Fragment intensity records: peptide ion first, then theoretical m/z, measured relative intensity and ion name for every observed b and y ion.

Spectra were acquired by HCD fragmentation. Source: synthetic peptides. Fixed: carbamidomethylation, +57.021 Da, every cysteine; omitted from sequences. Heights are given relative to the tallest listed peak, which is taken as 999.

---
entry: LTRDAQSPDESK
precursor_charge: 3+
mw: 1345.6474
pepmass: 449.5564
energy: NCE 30
mz_array: [147.113, 215.139, 234.145, 243.637, 279.156, 288.137, 331.653, 343.185, 363.187, 386.701, 478.214, 486.267, 557.304, 566.765, 575.267, 617.289, 662.299, 685.363, 772.395]
intensity_array: [90, 40, 290, 20, 40, 579, 70, 70, 180, 50, 250, 110, 250, 100, 999, 400, 490, 380, 160]
ann: ["y1", "b2", "y2", "b4^2", "b5^2", "y5^2", "y6^2", "b6^2", "y3", "b7^2", "y4", "b4", "b5", "y10^2", "y5", "y11^2", "y6", "b6", "b7"]

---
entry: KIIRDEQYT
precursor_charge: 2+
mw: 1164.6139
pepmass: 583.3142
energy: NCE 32
mz_array: [120.066, 242.186, 283.129, 442.253, 511.371, 523.785, 626.398, 755.441, 811.358, 883.500, 924.442, 1037.526, 1046.563]
intensity_array: [345, 74, 358, 444, 74, 296, 136, 321, 74, 999, 666, 468, 222]
ann: ["y1", "b2", "y2", "b7^2", "b4", "b8^2", "b5", "b6", "y6", "b7", "y7", "y8", "b8"]

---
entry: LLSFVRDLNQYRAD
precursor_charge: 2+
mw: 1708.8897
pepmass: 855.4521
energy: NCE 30
mz_array: [227.175, 314.207, 361.183, 524.246, 625.318, 652.305, 698.852, 716.445, 742.368, 753.415, 766.348, 788.933, 831.472, 879.432, 994.459, 1058.599, 1186.658, 1349.721]
intensity_array: [311, 133, 133, 89, 122, 122, 122, 78, 178, 999, 78, 677, 710, 633, 322, 111, 233, 100]
ann: ["b2", "b3", "y3", "y4", "y10^2", "y5", "y11^2", "b6", "y12^2", "b12^2", "y6", "b13^2", "b7", "y7", "y8", "b9", "b10", "b11"]

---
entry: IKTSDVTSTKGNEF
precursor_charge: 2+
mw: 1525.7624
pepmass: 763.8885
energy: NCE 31
mz_array: [242.186, 343.234, 545.293, 594.288, 616.828, 644.361, 681.349, 695.336, 707.346, 745.409, 782.368, 883.416, 982.484, 1061.584, 1097.511, 1184.543, 1285.591]
intensity_array: [889, 280, 290, 280, 70, 250, 380, 180, 739, 140, 330, 619, 270, 100, 190, 360, 999]
ann: ["b2", "b3", "b5", "y5", "b12^2", "b6", "b13^2", "y6", "y13^2", "b7", "y7", "y8", "y9", "b10", "y10", "y11", "y12"]

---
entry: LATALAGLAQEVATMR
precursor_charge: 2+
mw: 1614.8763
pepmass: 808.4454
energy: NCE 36
mz_array: [175.119, 185.128, 286.176, 306.159, 357.213, 407.207, 470.297, 478.244, 577.313, 706.355, 834.414, 905.451, 1018.535, 1075.556, 1146.594, 1259.678, 1330.715, 1431.762]
intensity_array: [170, 220, 220, 50, 180, 90, 50, 80, 130, 120, 200, 539, 150, 999, 889, 240, 90, 50]
ann: ["y1", "b2", "b3", "y2", "b4", "y3", "b5", "y4", "y5", "y6", "y7", "y8", "y9", "y10", "y11", "y12", "y13", "y14"]

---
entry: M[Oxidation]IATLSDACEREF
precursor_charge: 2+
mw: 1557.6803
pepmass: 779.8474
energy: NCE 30
mz_array: [166.086, 261.127, 332.164, 433.212, 451.230, 580.273, 740.303, 748.355, 811.340, 926.367, 1013.399, 1126.483, 1227.531, 1298.568]
intensity_array: [80, 769, 689, 210, 100, 60, 120, 230, 350, 250, 999, 509, 839, 969]
ann: ["y1", "b2", "b3", "b4", "y3", "y4", "y5", "b7", "y6", "y7", "y8", "y9", "y10", "y11"]